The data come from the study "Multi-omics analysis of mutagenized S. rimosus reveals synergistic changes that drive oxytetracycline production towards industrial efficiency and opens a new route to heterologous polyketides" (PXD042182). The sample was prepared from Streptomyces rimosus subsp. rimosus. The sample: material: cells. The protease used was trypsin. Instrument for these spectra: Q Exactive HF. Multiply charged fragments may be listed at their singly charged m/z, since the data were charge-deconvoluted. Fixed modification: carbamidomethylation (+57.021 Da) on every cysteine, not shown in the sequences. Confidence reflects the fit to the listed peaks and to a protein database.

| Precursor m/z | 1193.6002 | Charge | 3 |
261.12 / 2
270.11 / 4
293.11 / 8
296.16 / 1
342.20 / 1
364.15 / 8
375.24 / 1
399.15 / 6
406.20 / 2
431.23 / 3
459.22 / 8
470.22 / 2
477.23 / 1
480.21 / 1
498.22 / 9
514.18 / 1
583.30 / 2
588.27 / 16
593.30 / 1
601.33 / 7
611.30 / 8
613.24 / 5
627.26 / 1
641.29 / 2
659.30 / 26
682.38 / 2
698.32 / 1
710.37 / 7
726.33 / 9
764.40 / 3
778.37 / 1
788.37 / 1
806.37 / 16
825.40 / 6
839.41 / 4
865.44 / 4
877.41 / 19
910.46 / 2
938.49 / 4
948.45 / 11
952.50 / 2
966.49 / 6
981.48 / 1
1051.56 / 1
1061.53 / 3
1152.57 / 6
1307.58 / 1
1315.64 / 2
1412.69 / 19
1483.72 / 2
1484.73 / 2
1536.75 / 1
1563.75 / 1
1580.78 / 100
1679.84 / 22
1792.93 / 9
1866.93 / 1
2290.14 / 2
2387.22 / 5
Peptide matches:
1. [Gln->pyro-Glu]-QAIYEAFAAILDPGDEVIVPAPYWTTYPESIR (0.99)
Mods: cyclisation to pyroglutamate on the N-terminus
Elemental formula: C169H244N36O50
Calculated monoisotopic mass: 3577.7657 Da
Precursor error: +3.6 ppm
Intensity explained: 85%
Backbone bonds with an ion: 21 of 31
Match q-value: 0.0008
From protein: Aminotransferase (SRIMR7_22210, A0ABY3Z8T3)
Organism: Streptomyces rimosus
Measured neutral mass: 3577.779 Da
Peak annotations: 261.12 -> int. PY | 270.11 -> int. DPG | 293.11 -> int. YE | 296.16 -> b3+ | 342.20 -> int. ILD | 364.15 -> int. YEA | 375.24 -> y3+ | 399.15 -> int. PGDE | 406.20 -> int. IYE | 431.23 -> a4+ | 459.22 -> b4+ | 477.23 -> int. AIYE | 498.22 -> int. PGDEV | 588.27 -> b5+ | 601.33 -> y5+ | 611.30 -> int. PGDEVI | 641.29 -> b6-H2O+ | 659.30 -> b6+ | 764.40 -> y6+ | 778.37 -> a7+ | 788.37 -> b7-H2O+ | 806.37 -> b7+ | 865.44 -> y7+ | 877.41 -> b8+ | 948.45 -> b9+ | 966.49 -> y8+ | 1061.53 -> b10+ | 1152.57 -> y9+ | 1315.64 -> y10+ | 1412.69 -> y11+ | 1483.72 -> y12+ | 1484.73 -> y12+ 13C | 1563.75 -> y13-NH3+ | 1580.78 -> y13+ | 1679.84 -> y14+ | 1792.93 -> y15+ | 2290.14 -> y20+